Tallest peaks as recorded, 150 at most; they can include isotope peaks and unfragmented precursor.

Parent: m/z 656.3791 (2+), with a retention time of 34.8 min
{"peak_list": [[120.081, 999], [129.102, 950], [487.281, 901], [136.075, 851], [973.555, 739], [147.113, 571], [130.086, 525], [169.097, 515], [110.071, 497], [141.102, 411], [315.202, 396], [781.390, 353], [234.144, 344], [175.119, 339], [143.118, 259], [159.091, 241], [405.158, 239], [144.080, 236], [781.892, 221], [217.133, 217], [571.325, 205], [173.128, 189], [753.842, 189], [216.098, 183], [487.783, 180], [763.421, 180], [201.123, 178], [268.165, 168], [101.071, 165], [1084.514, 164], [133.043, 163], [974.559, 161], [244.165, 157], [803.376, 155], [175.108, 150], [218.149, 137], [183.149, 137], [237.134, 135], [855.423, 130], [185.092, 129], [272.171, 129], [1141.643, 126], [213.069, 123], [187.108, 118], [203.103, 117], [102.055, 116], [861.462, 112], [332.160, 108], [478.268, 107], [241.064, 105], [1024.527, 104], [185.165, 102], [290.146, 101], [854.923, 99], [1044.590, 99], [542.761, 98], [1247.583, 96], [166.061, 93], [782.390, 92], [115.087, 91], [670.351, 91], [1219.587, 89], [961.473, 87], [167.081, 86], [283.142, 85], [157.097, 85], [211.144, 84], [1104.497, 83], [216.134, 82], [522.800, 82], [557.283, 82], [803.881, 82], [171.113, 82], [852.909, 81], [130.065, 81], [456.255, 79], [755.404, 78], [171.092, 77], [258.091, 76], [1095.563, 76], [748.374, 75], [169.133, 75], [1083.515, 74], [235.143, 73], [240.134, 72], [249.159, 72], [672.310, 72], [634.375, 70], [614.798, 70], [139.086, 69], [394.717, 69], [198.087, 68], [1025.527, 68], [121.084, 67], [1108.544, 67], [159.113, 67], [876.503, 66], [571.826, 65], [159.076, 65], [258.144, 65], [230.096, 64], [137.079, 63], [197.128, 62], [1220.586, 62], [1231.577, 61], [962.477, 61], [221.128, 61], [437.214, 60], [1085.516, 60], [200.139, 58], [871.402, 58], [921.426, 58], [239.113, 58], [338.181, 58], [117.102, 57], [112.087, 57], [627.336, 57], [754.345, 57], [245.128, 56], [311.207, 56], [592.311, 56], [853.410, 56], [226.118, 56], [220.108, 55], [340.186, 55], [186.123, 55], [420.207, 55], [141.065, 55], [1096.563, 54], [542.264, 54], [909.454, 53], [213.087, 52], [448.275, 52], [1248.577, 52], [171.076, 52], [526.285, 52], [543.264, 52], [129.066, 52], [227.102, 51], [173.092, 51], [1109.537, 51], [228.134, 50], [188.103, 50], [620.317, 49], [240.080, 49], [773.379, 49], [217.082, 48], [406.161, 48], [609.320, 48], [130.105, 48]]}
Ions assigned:
  147.113 y1
  234.144 y2
  448.275 y4
  634.375 y5
  763.421 y6
  876.503 y7
  973.555 y8
  487.281 y8^2
  1044.590 y9
  522.800 y9^2
  1141.643 y10
  571.325 y10^2
  171.113 b2
  268.165 b3
  129.102 y1-H2O
  130.086 y1-NH3
  216.134 y2-H2O
  143.118 a2
  340.186 internal PIE
  526.285 internal PIEK(cm)
  627.336 internal PIEK(cm)T
  102.055 imm(E)
  130.105 y1-H2O M+1
  487.783 y8^2 M+1
  571.826 y10^2 M+1
  974.559 y8 M+1
Candidate sequences:
  GLPAPIEK(cm)TISK [likely, 70%]
Observed mass: 1310.744 Da

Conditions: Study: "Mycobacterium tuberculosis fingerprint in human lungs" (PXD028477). Species in the dataset: Homo sapiens and Mycobacterium tuberculosis H37Rv. Conditions of this sample: material: exhaled breath condensate; extract: total protein, trypsin digest. Peptides were produced with trypsin as the protease. Instrument for these spectra: Q Exactive HF-X.